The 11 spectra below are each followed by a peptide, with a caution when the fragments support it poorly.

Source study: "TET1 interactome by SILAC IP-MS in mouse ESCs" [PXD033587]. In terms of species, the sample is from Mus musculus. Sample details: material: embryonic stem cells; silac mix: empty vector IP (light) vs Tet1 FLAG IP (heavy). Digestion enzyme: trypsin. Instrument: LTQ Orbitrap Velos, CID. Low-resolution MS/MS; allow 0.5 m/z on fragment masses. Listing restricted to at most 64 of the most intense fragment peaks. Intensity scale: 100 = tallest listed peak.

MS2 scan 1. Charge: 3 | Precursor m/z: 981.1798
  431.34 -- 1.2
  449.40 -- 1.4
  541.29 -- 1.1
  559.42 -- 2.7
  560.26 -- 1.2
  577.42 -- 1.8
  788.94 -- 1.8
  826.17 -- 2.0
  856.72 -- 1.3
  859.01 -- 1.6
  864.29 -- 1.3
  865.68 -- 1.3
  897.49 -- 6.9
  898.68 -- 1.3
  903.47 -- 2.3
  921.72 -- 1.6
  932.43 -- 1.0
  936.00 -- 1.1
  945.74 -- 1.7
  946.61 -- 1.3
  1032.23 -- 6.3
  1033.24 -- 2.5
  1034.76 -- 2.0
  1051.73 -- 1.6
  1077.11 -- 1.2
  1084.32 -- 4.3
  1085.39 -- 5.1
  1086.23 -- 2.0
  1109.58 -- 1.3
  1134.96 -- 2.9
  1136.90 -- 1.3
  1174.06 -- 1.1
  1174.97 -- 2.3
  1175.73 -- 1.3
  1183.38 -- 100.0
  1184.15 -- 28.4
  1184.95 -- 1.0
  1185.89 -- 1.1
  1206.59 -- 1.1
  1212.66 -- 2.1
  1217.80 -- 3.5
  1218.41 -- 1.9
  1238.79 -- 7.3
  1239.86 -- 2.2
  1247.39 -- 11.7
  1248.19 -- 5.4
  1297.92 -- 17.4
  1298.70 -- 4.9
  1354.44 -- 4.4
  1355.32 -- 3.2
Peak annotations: 1183.38 is y20^2; 1297.92 is y22^2; 1247.39 is y21^2; 1085.39 is y18^2; 1354.44 is y23^2; 1134.96 is y19^2; 559.42 is b5-H2O; 903.47 is y23^3; 1212.66 is y10; 1034.76 is y17^2; 560.26 is b5-H2O 13C
Proposed sequence: SFLTQPVTLLDIYTHWQQTSELGQK[Label:13C(6)15N(2)] - 99%
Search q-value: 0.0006 | Residues the ladder does not order: S1-F2, L9-H15, W16-K25

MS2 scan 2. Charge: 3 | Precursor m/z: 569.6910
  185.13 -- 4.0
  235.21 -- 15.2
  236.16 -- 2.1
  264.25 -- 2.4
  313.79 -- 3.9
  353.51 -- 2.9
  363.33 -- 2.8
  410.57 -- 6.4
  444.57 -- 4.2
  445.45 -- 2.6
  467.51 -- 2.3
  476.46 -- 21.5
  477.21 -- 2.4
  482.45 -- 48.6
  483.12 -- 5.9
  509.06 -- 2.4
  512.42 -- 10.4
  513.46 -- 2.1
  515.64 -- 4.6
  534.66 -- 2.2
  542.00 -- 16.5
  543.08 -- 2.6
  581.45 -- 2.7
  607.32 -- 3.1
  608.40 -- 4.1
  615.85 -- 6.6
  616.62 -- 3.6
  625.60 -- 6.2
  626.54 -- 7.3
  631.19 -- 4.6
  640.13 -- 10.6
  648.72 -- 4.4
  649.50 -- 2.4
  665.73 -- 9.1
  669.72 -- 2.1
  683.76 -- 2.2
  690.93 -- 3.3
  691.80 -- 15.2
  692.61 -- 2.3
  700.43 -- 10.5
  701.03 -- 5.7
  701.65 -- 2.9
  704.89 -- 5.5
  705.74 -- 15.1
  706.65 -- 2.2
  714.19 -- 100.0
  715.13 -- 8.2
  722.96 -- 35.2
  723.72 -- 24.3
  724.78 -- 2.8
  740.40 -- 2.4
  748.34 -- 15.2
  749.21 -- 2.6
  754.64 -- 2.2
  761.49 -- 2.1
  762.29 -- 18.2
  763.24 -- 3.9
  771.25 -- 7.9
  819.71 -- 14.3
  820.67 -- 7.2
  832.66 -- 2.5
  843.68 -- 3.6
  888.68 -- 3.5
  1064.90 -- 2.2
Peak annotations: 714.19 is y12-H2O^2; 482.45 is y12^3; 722.96 is y12^2 or y6; 762.29 is b13^2; 542.00 is y9^2 or b9^2; 235.21 is a2; 705.74 is b12^2; 819.71 is y7; 640.13 is b11-H2O^2; 512.42 is y4; 665.73 is y11-H2O^2; 820.67 is y7 13C; 410.57 is y7^2; 185.13 is y1; 888.68 is b7; 513.46 is y4 13C
Proposed sequence: YVPVR[Label:13C(6)15N(4)]PR[Label:13C(6)15N(4)]PPITLLR[Label:13C(6)15N(4)] - 98%
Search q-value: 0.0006 | Residues the ladder does not order: Y1-V2, P3-R7, P8-I10, T11-L12

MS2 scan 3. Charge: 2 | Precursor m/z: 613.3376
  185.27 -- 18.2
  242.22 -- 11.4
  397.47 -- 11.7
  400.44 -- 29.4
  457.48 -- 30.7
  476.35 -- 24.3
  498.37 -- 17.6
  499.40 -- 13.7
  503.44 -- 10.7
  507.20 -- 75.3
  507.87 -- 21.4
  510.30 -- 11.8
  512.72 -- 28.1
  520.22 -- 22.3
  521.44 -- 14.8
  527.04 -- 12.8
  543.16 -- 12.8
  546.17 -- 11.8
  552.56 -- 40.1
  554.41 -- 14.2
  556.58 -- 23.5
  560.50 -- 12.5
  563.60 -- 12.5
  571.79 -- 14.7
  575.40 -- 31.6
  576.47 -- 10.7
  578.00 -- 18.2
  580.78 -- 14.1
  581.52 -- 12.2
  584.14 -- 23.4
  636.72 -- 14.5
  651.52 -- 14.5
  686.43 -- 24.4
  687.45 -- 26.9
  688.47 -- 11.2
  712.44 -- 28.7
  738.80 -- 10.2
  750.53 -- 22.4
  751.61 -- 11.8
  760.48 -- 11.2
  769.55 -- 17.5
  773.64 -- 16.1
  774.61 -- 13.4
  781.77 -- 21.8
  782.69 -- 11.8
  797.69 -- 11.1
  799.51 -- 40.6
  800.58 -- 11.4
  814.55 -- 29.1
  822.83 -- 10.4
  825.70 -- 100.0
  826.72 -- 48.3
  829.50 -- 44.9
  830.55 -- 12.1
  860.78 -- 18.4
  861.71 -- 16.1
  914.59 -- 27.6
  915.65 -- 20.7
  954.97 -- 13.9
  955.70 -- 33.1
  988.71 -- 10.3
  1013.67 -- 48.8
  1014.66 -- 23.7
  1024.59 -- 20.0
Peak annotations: 507.20 is y8^2; 1013.67 is y8; 799.51 is y6; 575.40 is y4; 400.44 is y6^2; 712.44 is y5; 914.59 is y7; 476.35 is y3; 1014.66 is y8 13C; 750.53 is b7; 915.65 is y7 13C; 1024.59 is b9-NH3; 185.27 is a2 or y1; 651.52 is b6; 751.61 is b7 13C; 800.58 is y6 13C; 576.47 is y4 13C
Proposed sequence: LVVDSHVQYR[Label:13C(6)15N(4)] - 99%
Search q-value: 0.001 | Residues the ladder does not order: L1-V2, Q8-R10

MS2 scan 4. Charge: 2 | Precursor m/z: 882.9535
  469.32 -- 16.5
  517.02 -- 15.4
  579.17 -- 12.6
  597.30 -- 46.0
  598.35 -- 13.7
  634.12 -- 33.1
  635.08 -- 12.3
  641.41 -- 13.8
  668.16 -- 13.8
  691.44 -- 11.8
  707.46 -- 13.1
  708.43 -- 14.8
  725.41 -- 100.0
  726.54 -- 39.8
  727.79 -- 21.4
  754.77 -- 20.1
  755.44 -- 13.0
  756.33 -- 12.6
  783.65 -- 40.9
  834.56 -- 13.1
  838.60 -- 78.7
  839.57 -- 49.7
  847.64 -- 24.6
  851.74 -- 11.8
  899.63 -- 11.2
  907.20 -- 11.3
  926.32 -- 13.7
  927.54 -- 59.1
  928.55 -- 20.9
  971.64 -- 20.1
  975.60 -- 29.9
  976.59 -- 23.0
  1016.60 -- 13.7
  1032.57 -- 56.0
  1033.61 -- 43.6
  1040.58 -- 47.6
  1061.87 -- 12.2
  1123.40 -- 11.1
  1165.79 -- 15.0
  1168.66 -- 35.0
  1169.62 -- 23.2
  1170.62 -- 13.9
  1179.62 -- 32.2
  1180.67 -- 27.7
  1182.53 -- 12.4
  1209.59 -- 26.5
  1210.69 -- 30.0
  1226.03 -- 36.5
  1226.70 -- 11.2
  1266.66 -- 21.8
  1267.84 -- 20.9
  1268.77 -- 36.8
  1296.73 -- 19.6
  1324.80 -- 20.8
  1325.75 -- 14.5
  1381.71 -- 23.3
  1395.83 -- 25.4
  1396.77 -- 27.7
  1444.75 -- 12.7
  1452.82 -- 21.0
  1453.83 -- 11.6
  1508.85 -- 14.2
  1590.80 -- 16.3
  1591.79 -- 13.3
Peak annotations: 725.41 is y5; 838.60 is y6; 927.54 is b8; 1032.57 is y7; 839.57 is y6 13C; 1040.58 is b9; 597.30 is y4; 1033.61 is y7 13C; 783.65 is y12^2; 726.54 is y5 13C; 1168.66 is b10; 634.12 is y9^2; 1179.62 is y8; 1180.67 is y8 13C; 847.64 is y13^2; 1381.71 is y10; 1169.62 is b10 13C; 1266.66 is y9; 1452.82 is y11; 1267.84 is y9 13C; 928.55 is b8 13C; 1296.73 is b11; 469.32 is y3; 1590.80 is b13; 517.02 is y7^2; 708.43 is y5-NH3; 598.35 is y4 13C; 1591.79 is b13 13C; 707.46 is y5-H2O; 691.44 is y10^2; 1453.83 is y11 13C
Proposed sequence: AQLADSFH[Carbamidomethyl]LQQFFR - 75%

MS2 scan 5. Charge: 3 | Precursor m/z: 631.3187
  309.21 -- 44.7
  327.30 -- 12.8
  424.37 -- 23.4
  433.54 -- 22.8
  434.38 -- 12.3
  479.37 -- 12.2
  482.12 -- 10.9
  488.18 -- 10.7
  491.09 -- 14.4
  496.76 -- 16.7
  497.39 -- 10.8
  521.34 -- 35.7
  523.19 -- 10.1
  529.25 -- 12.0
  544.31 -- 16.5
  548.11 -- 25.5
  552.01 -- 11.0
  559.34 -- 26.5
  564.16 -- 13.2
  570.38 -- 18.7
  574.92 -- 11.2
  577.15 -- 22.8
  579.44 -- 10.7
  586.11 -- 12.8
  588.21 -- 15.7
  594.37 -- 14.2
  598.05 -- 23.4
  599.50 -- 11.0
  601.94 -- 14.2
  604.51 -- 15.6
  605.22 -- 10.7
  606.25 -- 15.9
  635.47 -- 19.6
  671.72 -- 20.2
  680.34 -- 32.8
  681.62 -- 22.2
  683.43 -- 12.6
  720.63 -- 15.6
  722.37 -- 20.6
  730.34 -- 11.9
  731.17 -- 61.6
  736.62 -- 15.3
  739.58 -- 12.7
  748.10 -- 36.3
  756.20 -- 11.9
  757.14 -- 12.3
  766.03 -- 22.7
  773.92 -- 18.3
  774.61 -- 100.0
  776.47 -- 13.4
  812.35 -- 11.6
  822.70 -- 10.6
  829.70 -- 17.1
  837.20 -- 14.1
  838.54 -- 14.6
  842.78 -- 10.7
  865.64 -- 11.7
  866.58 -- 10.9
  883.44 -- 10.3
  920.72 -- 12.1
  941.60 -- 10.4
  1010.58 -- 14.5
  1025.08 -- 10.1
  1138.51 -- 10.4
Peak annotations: 774.61 is y13^2; 731.17 is y12^2; 521.34 is y4; 680.34 is y11^2; 635.47 is y5; 736.62 is y6; 838.54 is y14^2; 491.09 is y8^2; 776.47 is b7; 865.64 is y7
Proposed sequence: ESQSTDQK[Label:13C(6)15N(2)]DETNSIK[Label:13C(6)15N(2)]R[Label:13C(6)15N(4)] - 99%
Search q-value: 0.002 | Residues the ladder does not order: E1-S2, D6-Q7, S13-R16

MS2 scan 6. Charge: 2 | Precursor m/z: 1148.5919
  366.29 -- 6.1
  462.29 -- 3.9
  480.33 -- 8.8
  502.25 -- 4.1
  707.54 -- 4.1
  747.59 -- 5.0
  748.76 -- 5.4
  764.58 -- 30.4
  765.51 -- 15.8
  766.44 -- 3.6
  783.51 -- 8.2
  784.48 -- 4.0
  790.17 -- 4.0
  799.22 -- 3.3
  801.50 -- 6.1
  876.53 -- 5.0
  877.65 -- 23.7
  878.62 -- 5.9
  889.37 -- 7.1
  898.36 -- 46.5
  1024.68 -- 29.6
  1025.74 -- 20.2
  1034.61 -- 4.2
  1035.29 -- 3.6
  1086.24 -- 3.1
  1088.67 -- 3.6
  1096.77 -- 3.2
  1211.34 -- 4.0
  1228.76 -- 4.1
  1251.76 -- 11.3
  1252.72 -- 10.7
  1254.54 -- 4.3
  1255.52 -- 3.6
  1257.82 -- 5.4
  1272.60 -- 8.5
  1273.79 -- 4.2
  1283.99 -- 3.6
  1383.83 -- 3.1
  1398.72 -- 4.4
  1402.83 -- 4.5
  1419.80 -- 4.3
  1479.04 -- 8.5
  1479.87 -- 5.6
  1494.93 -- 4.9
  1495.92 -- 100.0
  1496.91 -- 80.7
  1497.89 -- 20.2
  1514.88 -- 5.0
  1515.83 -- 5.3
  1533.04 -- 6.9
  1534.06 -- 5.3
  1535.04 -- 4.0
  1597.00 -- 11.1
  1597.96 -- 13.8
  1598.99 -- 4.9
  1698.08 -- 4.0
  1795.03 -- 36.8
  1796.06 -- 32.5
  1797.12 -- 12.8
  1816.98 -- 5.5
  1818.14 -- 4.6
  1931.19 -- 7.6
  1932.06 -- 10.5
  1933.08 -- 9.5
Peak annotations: 1495.92 is y13; 1496.91 is y13 13C; 898.36 is b9 or y16^2; 1795.03 is y16; 1796.06 is y16 13C; 764.58 is y7; 1024.68 is y9; 877.65 is y8; 1025.74 is y9 13C; 765.51 is y7 13C; 1251.76 is y11; 1597.00 is y14; 1252.72 is y11 13C; 1932.06 is b18 13C; 480.33 is y4; 1272.60 is b12; 783.51 is b8-H2O; 1931.19 is b18; 801.50 is b8; 366.29 is y3; 878.62 is y8 13C; 1816.98 is b17; 1515.83 is b14-NH3; 1514.88 is b14-H2O; 747.59 is y7-NH3; 1818.14 is b17 13C; 1402.83 is b13-NH3; 1398.72 is y12; 1419.80 is b13; 1273.79 is b12 13C; 1034.61 is y19^2; 502.25 is b5; 707.54 is y6; 790.17 is y14-H2O^2; 1698.08 is y15; 462.29 is y4-H2O; 799.22 is y14^2
Proposed sequence: VEGSEPTTPFNLFIGNLNPNK[Label:13C(6)15N(2)] - 99%
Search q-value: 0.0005 | Residues the ladder does not order: V1-E2, G3-E5, N11-L12, N16-L17, P19-K21

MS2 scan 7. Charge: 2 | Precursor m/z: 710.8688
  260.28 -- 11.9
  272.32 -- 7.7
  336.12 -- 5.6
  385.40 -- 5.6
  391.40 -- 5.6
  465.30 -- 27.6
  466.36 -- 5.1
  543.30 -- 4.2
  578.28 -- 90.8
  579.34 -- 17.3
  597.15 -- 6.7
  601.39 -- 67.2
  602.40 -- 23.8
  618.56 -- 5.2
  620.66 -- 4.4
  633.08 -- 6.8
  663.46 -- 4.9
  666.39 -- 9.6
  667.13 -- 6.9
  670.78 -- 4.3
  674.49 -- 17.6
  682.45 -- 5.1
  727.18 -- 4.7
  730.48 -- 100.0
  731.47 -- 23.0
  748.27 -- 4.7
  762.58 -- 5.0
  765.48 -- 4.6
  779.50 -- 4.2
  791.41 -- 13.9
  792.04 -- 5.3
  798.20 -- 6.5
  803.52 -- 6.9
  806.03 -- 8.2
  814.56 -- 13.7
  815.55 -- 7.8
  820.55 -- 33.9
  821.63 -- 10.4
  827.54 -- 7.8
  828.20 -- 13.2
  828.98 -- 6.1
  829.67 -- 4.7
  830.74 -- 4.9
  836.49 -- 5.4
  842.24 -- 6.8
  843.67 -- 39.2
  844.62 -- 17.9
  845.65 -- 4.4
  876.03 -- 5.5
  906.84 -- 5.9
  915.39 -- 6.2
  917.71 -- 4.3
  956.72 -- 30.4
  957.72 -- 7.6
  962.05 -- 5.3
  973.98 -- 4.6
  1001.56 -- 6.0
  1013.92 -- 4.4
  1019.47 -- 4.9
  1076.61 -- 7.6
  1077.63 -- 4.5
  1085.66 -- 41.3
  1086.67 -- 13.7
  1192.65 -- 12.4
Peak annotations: 730.48 is y6; 578.28 is b4; 601.39 is y5; 1085.66 is y9; 843.67 is y7; 820.55 is b6; 956.72 is y8; 465.30 is b3; 602.40 is y5 13C; 731.47 is y6 13C; 844.62 is y7 13C; 579.34 is b4 13C; 1086.67 is y9 13C; 821.63 is b6 13C; 957.72 is y8 13C; 391.40 is y3; 336.12 is b2; 466.36 is b3 13C; 663.46 is a5
Proposed sequence: [Carbamidomethyl]-FMELLEPLSER - 60%; FM[Carbamidomethyl]ELLEPLSER - 10%
The fragments leave the site open.

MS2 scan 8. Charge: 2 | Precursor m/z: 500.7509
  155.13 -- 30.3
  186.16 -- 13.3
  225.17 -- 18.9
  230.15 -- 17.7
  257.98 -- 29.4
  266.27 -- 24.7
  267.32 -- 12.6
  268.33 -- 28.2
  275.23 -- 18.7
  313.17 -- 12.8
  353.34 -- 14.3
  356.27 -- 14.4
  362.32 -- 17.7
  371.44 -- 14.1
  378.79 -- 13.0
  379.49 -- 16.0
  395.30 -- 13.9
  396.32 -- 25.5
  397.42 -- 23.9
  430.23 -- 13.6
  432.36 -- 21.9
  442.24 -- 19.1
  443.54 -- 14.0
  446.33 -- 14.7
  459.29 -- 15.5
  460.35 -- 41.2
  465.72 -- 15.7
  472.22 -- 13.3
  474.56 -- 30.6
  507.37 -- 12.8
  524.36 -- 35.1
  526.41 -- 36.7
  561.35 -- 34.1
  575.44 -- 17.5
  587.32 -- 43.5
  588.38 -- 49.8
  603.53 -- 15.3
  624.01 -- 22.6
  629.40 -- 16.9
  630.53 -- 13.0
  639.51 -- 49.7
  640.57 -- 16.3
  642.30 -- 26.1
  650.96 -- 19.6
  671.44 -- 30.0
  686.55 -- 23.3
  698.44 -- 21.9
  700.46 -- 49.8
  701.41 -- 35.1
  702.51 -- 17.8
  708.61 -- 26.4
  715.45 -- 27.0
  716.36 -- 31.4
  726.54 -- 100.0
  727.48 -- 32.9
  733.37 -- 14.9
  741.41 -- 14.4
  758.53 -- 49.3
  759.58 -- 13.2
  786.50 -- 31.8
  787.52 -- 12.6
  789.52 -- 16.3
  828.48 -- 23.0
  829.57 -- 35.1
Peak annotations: 726.54 is y6; 639.51 is y5; 587.32 is b5-NH3; 526.41 is y4; 727.48 is y6 13C; 716.36 is b6-NH3; 155.13 is y1; 268.33 is y2; 715.45 is b6-H2O; 828.48 is b7-H2O; 275.23 is b2; 362.32 is b3; 640.57 is y5 13C; 733.37 is b6
Proposed sequence: C[Carbamidomethyl]NSLEEIK[Label:13C(6)15N(2)] - 99%
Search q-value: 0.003 | Residues the ladder does not order: C1-N2

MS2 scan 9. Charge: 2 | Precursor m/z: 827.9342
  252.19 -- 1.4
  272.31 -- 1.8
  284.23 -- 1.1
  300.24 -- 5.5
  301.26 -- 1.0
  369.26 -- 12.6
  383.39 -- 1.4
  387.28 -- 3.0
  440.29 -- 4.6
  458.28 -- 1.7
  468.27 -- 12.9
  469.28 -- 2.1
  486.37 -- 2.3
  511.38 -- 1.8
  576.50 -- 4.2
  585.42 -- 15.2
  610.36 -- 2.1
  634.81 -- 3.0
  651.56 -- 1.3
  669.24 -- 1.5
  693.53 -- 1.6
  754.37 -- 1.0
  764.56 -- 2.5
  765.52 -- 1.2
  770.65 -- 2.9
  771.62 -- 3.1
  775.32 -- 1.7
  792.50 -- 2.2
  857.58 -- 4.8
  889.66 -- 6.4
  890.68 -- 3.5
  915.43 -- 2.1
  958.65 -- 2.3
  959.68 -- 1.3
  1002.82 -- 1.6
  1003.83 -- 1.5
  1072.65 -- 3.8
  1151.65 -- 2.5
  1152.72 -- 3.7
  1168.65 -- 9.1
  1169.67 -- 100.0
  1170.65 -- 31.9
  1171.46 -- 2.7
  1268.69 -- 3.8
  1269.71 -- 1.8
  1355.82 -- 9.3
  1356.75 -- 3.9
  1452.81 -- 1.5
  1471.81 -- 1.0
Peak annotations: 1169.67 is y10; 1170.65 is y10 13C; 585.42 is y10^2; 468.27 is b4-H2O; 369.26 is b3-H2O; 1355.82 is y12; 300.24 is b2; 576.50 is y10-H2O^2; 1356.75 is y12 13C; 1268.69 is y11; 1072.65 is y9; 1152.72 is y10-NH3; 771.62 is y13^2; 387.28 is b3; 634.81 is y11^2; 770.65 is y6; 1151.65 is y10-H2O; 958.65 is y8; 486.37 is b4; 469.28 is b4-H2O 13C; 610.36 is y5; 272.31 is a2; 511.38 is y4; 1269.71 is y11 13C; 1452.81 is b13-H2O; 383.39 is y3; 959.68 is y8 13C
Proposed sequence: IWSVPNTSC[Carbamidomethyl]VQVVR[Label:13C(6)15N(4)] - 99%
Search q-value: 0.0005 | Residues the ladder does not order: T7-S8, V12-R14

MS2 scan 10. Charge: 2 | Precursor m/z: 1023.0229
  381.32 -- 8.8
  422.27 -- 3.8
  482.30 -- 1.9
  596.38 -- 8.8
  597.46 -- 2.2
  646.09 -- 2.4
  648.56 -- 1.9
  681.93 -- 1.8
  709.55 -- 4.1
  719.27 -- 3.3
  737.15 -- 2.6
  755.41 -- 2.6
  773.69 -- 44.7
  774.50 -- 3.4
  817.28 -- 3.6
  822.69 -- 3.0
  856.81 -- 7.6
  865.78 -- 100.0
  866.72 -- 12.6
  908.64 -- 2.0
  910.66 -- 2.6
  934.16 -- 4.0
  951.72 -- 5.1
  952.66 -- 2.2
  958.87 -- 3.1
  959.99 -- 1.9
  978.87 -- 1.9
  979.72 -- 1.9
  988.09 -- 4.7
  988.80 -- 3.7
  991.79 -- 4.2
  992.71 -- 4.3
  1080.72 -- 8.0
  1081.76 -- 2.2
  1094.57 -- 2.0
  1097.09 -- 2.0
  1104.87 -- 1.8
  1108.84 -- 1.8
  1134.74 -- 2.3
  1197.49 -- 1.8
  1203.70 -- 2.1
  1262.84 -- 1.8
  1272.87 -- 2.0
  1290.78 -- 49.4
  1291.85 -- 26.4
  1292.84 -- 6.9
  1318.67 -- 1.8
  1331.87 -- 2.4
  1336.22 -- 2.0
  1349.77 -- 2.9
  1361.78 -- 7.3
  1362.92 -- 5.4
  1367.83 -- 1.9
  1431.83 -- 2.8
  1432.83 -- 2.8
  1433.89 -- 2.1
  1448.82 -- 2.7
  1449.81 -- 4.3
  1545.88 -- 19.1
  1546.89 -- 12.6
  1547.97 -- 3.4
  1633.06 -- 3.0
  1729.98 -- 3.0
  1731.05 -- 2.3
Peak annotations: 865.78 is y16^2; 1290.78 is y11; 773.69 is y14^2; 1291.85 is y11 13C; 1545.88 is y14; 1546.89 is y14 13C; 596.38 is y5; 381.32 is y3; 1080.72 is y9; 1361.78 is y12; 1362.92 is y12 13C; 951.72 is y8; 1449.81 is b13; 709.55 is y6; 1633.06 is y15; 1729.98 is y16; 822.69 is y7; 1448.82 is y13; 755.41 is b7; 646.09 is y11^2; 1731.05 is y16 13C; 1081.76 is y9 13C; 952.66 is y8 13C; 1094.57 is b10; 482.30 is b4-H2O; 1318.67 is b12-H2O
Proposed sequence: EWPSPSAPIEEILSQPEK[Label:13C(6)15N(2)] - 99%
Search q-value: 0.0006 | Residues the ladder does not order: E1-W2, P8-I9, S14-Q15, P16-K18

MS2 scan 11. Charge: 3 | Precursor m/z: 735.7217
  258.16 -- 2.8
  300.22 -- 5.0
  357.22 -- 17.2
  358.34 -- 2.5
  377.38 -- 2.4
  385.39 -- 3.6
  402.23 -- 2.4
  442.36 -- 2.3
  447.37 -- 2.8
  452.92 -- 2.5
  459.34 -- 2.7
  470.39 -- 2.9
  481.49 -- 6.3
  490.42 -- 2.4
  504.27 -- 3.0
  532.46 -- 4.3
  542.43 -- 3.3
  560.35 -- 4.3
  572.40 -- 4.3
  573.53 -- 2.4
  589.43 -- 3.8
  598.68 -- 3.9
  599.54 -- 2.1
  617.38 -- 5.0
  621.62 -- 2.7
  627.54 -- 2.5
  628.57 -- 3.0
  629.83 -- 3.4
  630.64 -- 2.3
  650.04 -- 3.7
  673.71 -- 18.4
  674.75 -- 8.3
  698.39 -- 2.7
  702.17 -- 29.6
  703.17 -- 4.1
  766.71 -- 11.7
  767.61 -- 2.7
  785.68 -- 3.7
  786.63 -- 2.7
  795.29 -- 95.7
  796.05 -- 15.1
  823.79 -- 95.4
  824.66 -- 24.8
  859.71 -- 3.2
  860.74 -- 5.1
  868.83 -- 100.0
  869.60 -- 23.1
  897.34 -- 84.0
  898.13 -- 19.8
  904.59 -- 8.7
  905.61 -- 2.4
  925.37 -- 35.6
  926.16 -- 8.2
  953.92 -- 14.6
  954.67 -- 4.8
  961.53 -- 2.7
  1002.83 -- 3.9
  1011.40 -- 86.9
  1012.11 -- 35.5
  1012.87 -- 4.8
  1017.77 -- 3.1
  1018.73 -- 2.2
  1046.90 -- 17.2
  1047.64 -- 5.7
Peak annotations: 868.83 is y14^2; 795.29 is y13^2; 1011.40 is y16^2; 925.37 is y15^2; 673.71 is y11^2; 1046.90 is y17^2; 357.22 is b3; 766.71 is y12^2; 904.59 is y7; 1017.77 is y8; 470.39 is b4; 358.34 is b3 13C; 627.54 is y5; 490.42 is y4; 377.38 is y3; 905.61 is y7 13C; 1018.73 is y8 13C
Proposed sequence: LAD[Carbamidomethyl]LFGWSQLIYNHITTR - 25%; [Carbamidomethyl]-LADLFGWSQLIYNHITTR - 25%; LADLFGWSQLIYNH[Carbamidomethyl]ITTR - 15%
The fragments leave the site open.